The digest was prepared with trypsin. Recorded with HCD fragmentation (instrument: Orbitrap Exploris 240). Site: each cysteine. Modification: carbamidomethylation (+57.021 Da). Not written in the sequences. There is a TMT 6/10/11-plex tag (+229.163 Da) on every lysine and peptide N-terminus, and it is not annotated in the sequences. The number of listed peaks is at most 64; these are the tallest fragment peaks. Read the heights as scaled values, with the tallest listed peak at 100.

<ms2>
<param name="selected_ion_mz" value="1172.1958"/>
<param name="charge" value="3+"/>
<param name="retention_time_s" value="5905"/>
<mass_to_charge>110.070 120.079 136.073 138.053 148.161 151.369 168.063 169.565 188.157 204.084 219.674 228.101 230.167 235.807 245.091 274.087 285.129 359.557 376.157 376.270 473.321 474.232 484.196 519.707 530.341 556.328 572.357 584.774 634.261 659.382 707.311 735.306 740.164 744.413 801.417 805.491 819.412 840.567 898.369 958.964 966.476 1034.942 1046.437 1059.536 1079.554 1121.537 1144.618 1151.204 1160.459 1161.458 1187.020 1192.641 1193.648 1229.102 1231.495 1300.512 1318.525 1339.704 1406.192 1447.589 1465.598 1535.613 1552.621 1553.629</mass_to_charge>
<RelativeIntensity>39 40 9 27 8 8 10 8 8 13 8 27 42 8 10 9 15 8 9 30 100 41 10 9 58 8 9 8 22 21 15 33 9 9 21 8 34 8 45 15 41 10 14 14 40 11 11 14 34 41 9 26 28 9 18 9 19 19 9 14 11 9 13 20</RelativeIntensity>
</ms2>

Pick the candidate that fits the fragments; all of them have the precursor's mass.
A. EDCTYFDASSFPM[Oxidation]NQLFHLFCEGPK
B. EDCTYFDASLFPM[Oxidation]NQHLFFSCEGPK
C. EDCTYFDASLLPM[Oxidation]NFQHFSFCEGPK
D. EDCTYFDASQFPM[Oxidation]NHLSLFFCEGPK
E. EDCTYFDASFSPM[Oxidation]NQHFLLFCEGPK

E

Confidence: 99%
Ions assigned:
y(1): 376.27
y(2): 473.32
y(3): 530.34
y(4): 659.38
y(5): 819.41
y(6): 966.48
y(7): 1079.55
y(8): 1192.64
y(9): 1339.70
b(2): 474.23
b(3): 634.26
b(4): 735.31
b(5): 898.37
b(7): 1160.46
b(8): 1231.50
b(9): 1318.53
b(10): 1465.60
b(11): 1552.62
b(9)-H2O: 1300.51
b(10)-H2O: 1447.59
a(4): 707.31
internal-PM[Oxidation]: 245.09
internal-HF: 285.13
immonium H: 110.07
immonium F: 120.08
immonium Y: 136.07
whole tag: 230.17
b(7) isotope: 1161.46
y(8) isotope: 1193.65
b(11) isotope: 1553.63